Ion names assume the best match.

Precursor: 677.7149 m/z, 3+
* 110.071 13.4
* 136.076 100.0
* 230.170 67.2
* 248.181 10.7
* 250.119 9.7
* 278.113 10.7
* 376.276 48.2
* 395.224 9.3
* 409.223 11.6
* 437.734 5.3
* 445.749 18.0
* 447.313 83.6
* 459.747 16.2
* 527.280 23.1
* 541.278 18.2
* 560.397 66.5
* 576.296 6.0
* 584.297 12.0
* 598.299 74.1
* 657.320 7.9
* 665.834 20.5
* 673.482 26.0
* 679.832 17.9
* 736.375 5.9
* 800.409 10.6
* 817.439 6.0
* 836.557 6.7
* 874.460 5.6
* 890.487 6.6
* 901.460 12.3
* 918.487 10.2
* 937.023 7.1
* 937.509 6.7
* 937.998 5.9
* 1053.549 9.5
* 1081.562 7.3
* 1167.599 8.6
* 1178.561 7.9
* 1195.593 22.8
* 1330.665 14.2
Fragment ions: 376.276 -> y1, 447.313 -> y2, 560.397 -> y3, 673.482 -> y4, 817.439 -> b5, 409.223 -> b5 2+, 918.487 -> b6, 459.747 -> b6 2+, 541.278 -> b7 2+, 1195.593 -> b8, 598.299 -> b8 2+, 679.832 -> b9 2+, 736.375 -> b10 2+, 800.409 -> b5-NH3, 901.460 -> b6-NH3, 1178.561 -> b8-NH3, 890.487 -> a6, 1167.599 -> a8, 250.119 -> YN-CO internal, 278.113 -> YN internal, 136.076 -> Imm-Y, 230.170 -> whole tag
Peptide candidates:
- (tmt)-SRQSETYNYLLAK(tmt): confident, 99%
Molecular formula: C85[13C]8H149N21[15N]2O27; Calculated mass: 2030.1202 Da; Share of listed intensity explained: 77%; Backbone bonds with an ion: 8 of 12; Organism: Mus musculus; Neutral mass: 2030.123 Da

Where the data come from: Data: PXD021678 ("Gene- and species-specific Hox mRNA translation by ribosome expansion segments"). Species of origin: Mus musculus. Sample conditions: strain: C3H/10T1/2; material: cell lysate; extract: 4xS1m aptamer RNA pulldown, RNase A eluate. Digestion was done with trypsin. These are HCD spectra acquired on LTQ Orbitrap Elite.